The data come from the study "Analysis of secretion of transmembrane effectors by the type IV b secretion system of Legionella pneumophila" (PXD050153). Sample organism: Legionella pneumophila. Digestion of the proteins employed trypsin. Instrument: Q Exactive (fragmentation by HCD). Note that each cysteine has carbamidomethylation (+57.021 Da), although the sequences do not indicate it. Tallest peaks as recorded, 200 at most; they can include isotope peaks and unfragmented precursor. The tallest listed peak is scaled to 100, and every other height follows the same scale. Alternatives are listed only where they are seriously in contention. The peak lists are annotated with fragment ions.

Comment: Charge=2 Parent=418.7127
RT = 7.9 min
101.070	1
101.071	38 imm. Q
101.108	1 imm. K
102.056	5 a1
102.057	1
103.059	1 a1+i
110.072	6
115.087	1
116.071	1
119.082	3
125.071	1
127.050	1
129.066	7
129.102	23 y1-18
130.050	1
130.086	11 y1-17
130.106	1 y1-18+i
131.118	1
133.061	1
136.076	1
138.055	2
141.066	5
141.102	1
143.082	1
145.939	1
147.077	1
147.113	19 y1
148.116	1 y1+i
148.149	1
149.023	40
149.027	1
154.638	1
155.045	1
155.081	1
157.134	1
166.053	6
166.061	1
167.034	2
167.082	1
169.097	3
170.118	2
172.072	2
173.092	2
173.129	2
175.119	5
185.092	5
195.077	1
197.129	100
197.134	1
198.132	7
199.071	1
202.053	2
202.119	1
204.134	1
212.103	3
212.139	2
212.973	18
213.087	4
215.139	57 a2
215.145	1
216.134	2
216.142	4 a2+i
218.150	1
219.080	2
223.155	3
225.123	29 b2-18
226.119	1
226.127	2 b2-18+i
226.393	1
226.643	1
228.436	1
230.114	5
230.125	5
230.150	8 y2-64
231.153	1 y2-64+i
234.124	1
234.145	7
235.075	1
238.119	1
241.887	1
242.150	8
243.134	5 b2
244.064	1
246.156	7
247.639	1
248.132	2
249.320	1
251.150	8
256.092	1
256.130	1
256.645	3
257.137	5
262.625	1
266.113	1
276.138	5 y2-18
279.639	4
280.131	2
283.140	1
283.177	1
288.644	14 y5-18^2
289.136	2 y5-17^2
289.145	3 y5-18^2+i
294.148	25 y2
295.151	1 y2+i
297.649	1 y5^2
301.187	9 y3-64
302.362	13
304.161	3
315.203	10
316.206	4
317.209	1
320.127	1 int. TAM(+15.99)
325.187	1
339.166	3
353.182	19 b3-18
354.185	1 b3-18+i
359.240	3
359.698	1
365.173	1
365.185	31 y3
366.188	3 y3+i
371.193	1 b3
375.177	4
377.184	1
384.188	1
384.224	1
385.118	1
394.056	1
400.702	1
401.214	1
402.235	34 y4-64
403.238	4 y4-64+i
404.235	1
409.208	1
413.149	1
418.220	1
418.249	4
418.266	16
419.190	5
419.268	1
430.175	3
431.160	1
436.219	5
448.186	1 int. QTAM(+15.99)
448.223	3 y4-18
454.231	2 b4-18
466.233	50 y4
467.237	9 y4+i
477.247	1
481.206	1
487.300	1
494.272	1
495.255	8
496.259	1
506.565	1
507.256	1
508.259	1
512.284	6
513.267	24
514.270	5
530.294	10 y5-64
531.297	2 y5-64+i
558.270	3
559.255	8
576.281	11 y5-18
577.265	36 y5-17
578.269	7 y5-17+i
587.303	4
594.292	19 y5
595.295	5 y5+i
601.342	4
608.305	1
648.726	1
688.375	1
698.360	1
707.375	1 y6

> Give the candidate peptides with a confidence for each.
ELQTAM(+15.99)K
Estimated probability: 99%

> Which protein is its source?
Uroporphyrinogen-III C-methyltransferase (O6C86_00050, A0AAP3HAT7), residues 119 to 125; it is shared, with other genes numbering 5.

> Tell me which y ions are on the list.
y1, y2, y3, y4, y5 and y6.